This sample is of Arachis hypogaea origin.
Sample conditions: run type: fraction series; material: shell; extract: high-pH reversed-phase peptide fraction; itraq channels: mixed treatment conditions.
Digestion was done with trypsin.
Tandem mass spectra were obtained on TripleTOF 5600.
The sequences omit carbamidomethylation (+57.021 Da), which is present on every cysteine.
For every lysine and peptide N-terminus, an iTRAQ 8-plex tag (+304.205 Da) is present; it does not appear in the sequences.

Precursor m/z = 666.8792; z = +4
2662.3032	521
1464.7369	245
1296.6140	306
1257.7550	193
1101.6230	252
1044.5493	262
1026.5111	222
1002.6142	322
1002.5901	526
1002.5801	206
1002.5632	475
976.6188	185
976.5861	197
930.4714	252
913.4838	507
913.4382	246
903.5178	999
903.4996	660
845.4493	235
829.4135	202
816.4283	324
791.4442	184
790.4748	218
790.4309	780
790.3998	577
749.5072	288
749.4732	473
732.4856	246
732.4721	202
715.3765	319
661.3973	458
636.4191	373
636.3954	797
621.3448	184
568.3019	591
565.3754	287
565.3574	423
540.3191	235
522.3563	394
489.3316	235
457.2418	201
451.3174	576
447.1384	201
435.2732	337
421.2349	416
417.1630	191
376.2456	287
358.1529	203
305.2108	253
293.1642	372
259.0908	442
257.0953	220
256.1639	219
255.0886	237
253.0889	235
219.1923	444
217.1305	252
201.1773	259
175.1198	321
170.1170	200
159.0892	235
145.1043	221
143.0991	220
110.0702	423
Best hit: ALGDELVVGVVSDDEIIANK, 0.99
Elemental formula: C103[13C]14H198N28[15N]2O39
Theoretical neutral mass: 2663.4843 Da
Mass error: +1.3 ppm
Share of listed intensity explained: 29%
Bond coverage: 11 of 19
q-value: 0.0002
Precursor neutral mass: 2663.488 Da
Order not fixed by the main ion series: G3-D4, V8-V10, V11-I16
Annotation:
mz,ion
256.16,int. VVG
305.21,tag ion
376.25,b_1
417.16,int. VSDD
447.14,int. SDDE
451.32,y_1
489.33,b_2
565.36,y_2
636.40,y_3
749.47,y_4
790.43,b_5
903.52,b_6
1002.56,y_16^2+
1002.58,b_7
1257.76,b_10